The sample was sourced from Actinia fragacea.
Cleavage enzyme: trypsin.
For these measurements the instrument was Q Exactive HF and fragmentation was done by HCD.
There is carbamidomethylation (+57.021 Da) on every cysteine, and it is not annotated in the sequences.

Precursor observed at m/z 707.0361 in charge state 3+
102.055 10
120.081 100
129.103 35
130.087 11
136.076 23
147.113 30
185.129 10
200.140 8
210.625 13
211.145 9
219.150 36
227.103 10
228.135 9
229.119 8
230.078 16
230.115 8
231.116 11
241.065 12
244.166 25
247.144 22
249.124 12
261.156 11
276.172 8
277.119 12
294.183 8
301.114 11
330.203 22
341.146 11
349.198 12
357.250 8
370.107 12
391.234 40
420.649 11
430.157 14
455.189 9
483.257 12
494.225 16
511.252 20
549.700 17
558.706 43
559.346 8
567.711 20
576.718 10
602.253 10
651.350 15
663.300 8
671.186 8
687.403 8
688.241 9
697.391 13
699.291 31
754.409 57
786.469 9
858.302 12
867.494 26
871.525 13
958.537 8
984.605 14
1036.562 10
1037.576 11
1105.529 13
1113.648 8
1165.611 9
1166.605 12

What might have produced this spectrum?
1. FKVEFPENNFIGPENIPK, probability 0.99

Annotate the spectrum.
102.055 [imm E]; 120.081 [imm F]; 129.103 [y1-H2O+]; 130.087 [y1-NH3+]; 147.113 [y1+]; 244.166 [y2+]; 276.172 [b2+]; 341.146 [PEN internal]; 349.198 [y6++]; 357.250 [y3+]; 455.189 [PENN internal]; 651.350 [b5+]; 697.391 [y6+]; 754.409 [y7+]; 867.494 [y8+]; 1105.529 [b9+]
Probable co-eluting peptide: VFESYVVDLVNK (2+, m/z 706.38): 247.144 [b2+]; 261.156 [y2+]; 687.403 [y6+]; 786.469 [y7+]; 1036.562 [y9+]; 1165.611 [y10+]